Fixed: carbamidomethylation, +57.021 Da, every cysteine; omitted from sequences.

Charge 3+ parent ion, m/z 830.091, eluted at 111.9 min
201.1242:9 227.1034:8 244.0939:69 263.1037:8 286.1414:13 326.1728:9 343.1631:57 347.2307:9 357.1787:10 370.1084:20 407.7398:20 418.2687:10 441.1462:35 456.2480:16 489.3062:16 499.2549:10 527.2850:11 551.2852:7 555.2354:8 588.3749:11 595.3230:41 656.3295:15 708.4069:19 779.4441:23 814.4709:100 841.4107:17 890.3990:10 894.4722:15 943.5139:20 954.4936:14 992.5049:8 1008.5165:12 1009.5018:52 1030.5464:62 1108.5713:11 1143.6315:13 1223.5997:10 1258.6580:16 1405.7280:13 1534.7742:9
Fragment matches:
347.23: y3
418.27: y4
489.31: y5
588.37: y6
814.47: y8
407.74: y8(2+)
943.51: y9
1030.55: y10
1143.63: y11
1258.66: y12
1405.73: y13
1534.77: y14
244.09: b2
343.16: b3
456.25: b4
527.29: b5
656.33: b6
841.41: b8
954.49: b9
201.12: y4-17(2+)
227.10: EP internal
263.10: FD internal
326.17: PEV internal
Proposed sequence: DQVIAEGQIEFDISEPEVAATVK
Estimated probability: 0.99
Modified residues: none
Theoretical neutral mass: 2487.2381 Da
Intensity explained: 64%
Backbone bonds with an ion: 17 of 22
From protein: Laminin subunit alpha-3 (LAMA3, Q16787)
Protein's organism: Homo sapiens
Observed mass: 2487.251 Da
Residues whose order the peaks leave open: D1-Q2, G7-Q8, P16-E17, T21-K23

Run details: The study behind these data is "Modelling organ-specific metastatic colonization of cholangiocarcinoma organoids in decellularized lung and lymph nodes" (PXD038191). The biological material was derived from Homo sapiens. Sample details: material: decellularized lung tissue. The protease used was trypsin. Fragment spectra were generated by HCD and measured on Orbitrap Fusion Lumos.